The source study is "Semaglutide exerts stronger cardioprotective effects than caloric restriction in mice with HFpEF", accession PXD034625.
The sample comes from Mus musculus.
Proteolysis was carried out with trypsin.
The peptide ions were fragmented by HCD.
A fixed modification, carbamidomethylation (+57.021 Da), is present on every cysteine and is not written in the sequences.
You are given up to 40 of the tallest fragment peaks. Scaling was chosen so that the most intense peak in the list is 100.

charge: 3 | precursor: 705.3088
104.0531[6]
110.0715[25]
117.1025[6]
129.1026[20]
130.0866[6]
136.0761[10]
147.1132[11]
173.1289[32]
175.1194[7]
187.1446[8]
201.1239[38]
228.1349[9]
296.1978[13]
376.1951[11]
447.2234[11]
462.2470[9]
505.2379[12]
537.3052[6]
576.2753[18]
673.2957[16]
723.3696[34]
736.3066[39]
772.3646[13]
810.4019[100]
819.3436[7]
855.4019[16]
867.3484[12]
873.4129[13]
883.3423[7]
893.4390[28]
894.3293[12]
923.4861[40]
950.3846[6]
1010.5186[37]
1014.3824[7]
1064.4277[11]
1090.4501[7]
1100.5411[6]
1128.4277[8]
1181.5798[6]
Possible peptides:
1. TYHDGVVTINM[+15.9949]MCAESNR (75%)
2. TYHDGVVTINMM[+15.9949]CAESNR (25%)
From protein: Complement factor D (Cfd, P03953)
Residues: 184-201
Measured neutral mass: 2112.905 Da
Peak assignments (best match):
* 104.05 = imm. M
* 110.07 = imm. H
* 136.08 = imm. Y
* 175.12 = y1
* 376.20 = y3
* 505.24 = y4
* 576.28 = y5
* 673.30 = b6
* 736.31 = y6
* 772.36 = b7
* 855.40 = b8-H2O
* 867.35 = y7
* 873.41 = b8
* 950.38 = y8-CH4SO
* 1014.38 = y8
* 1064.43 = y9-CH4SO
* 1100.54 = b10
* 1128.43 = y9